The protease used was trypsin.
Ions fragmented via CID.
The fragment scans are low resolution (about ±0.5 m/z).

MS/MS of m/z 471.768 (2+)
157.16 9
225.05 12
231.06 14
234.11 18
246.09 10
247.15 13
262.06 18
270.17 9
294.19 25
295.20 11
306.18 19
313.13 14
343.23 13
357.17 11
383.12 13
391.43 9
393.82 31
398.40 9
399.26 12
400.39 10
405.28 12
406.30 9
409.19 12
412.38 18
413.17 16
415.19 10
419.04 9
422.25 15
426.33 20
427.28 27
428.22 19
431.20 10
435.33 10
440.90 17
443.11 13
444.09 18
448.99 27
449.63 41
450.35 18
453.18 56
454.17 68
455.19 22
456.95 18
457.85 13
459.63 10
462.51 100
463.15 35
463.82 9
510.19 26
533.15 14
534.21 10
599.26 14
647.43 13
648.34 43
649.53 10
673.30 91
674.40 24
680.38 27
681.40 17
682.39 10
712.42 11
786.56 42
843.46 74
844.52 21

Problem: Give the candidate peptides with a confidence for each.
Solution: VGIYYLSK, secure

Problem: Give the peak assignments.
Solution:
b2 157.16
y2 234.11
b3 270.17
y6++ 393.82
b4-H2O 415.19
prec-H2O++ 462.51
y4 510.19
y5 673.30
y5 M+1 674.40
y6 786.56
y7 843.46
y7 M+1 844.52

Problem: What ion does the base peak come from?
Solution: m/z 462.51 is assigned as prec-H2O++, that is, the whole peptide after loss of water.

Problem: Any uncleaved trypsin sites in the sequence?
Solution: It has none.